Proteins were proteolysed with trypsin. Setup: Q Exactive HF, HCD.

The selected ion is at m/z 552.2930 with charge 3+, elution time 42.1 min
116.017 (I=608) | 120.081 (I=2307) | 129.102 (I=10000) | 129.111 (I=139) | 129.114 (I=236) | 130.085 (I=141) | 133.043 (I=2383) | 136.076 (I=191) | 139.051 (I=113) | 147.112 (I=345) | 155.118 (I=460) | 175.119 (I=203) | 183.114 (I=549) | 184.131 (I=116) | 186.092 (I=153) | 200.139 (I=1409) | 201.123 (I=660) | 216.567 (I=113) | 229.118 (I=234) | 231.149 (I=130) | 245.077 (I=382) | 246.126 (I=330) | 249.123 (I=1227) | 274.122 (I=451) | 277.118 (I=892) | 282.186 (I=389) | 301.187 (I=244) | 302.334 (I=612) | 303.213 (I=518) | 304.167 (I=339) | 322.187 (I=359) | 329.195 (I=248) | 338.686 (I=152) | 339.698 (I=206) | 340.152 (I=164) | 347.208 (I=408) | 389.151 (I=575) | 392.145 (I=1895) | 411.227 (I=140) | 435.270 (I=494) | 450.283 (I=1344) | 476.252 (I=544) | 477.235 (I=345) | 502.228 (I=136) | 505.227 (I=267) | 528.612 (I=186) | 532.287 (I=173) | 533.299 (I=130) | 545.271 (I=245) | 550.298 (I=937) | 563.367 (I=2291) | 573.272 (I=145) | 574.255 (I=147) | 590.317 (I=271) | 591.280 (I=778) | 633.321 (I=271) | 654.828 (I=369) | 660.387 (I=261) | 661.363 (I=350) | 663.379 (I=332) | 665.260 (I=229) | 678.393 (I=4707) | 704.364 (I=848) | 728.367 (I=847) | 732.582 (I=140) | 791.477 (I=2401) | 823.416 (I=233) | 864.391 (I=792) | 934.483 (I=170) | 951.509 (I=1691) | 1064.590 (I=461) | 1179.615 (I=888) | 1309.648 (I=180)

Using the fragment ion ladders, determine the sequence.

Precursor record: m/z 552.2930 | charge 3+ | neutral mass 1653.857 Da.

Here is the y series, read from the C-terminus and starting from water plus a proton (19.018):
y1 147.112: +128.094 = K
y2 303.213: +156.101 = R
y3 450.283: +147.070 = F
y4 563.367: +113.084 = L/I
y5 678.393: +115.026 = D
y6 791.477: +113.084 = L/I
y7 951.509: +160.032 = C(+57.02)
y8 1064.590: +113.081 = L/I
y9 1179.615: +115.025 = D
Remainder from the last y ion to MH+: 475.25 = residues not identified by this step

From a start of one proton (1.007), the b ions read from the N-terminal end:
b2 200.139: +199.132 = maybe A + K; order not shown
b3 347.208: +147.069 = F
b4 476.252: +129.044 = E
b5 591.280: +115.028 = D
b6 704.364: +113.084 = L/I
b7 864.391: +160.027 = C(+57.02)

The steps fix [gap 199.132]FEDLC(+57.02)LDLFRK, where a mass stands for residues that they leave open. L stands for leucine or isoleucine, which have the same mass.

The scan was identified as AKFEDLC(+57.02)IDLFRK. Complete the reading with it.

199.132: AK, 199.132 by calculation
Whole peptide: calculated 1653.855 Da, measured 1653.857.

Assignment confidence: secure
Peak labels: 147.112 (y1), 303.213 (y2), 450.283 (y3), 563.367 (y4), 282.186 (y4^2), 678.393 (y5), 339.698 (y5^2), 791.477 (y6), 951.509 (y7), 1064.590 (y8), 1179.615 (y9), 590.317 (y9^2), 654.828 (y10^2), 728.367 (y11^2), 528.612 (y12^3), 200.139 (b2), 347.208 (b3), 476.252 (b4), 591.280 (b5), 704.364 (b6), 864.391 (b7), 129.102 (y1-H2O), 130.085 (y1-NH3), 660.387 (y5-H2O), 661.363 (y5-NH3), 934.483 (y7-NH3), 183.114 (b2-NH3), 329.195 (b3-H2O), 573.272 (b5-H2O), 574.255 (b5-NH3), 201.123 (internal DL-CO), 229.118 (internal DL), 245.077 (internal ED), 246.126 (internal LC(+57.02)-CO), 249.123 (internal FE-CO), 274.122 (internal LC(+57.02)), 277.118 (internal FE), 389.151 (internal DLC(+57.02)), 392.145 (internal FED), 505.227 (internal FEDL), 532.287 (internal DLFR), 120.081 (Imm-F), 129.114 (Imm-R), 133.043 (Imm-C(cam))